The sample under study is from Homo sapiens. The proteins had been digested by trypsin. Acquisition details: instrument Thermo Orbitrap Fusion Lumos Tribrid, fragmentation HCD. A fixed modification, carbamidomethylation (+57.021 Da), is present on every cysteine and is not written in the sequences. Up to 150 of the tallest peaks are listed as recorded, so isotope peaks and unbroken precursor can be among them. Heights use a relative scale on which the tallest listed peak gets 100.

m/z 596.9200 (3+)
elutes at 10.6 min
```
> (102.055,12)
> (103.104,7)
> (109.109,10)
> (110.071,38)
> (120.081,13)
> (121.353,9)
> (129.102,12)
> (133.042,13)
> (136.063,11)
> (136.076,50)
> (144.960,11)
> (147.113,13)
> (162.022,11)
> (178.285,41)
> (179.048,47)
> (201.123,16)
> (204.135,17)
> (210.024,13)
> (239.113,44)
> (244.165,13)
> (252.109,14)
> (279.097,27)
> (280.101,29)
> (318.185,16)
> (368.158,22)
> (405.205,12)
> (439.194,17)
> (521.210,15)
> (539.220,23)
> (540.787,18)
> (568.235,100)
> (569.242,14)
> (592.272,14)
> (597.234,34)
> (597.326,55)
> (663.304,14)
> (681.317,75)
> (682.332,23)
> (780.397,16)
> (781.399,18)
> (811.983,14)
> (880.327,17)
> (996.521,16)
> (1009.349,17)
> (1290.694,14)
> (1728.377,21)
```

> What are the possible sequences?
THEAEIVEGENHTYC
Estimated confidence: 99%

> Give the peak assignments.
179.048: y1, 880.327: y7, 1009.349: y8, 239.113: b2, 368.158: b3, 439.194: b4, 568.235: b5, 681.317: b6, 780.397: b7, 663.304: b6-H2O, 252.109: int. NH, 102.055: Imm-E, 110.071: Imm-H, 133.042: Imm-C(cam), 136.076: Imm-Y, 569.242: b5+i

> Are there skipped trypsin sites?
Missed sites: 0.